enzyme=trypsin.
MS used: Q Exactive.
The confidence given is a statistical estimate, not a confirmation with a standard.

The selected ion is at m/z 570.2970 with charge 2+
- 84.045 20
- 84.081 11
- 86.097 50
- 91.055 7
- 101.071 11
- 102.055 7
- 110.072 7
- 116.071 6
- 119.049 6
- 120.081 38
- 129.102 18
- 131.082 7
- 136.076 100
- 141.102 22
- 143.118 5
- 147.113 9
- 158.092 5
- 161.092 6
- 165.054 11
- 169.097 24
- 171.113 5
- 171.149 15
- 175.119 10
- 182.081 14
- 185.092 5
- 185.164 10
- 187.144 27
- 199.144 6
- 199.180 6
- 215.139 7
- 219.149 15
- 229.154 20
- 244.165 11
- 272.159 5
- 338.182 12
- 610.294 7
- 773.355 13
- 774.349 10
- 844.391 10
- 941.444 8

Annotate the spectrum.
  175.119 y1
  338.182 y2
  610.294 y5
  773.355 y6
  844.391 y7
  941.444 y8
  199.144 b2
  158.092 y1-NH3
  171.149 a2
  136.076 Imm-Y

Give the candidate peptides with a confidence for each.
VVPAYTGNYR
Match confidence: confident, 99%

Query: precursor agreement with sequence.
Taking 570.2958 as the calculated m/z, the error equals +2.1 ppm.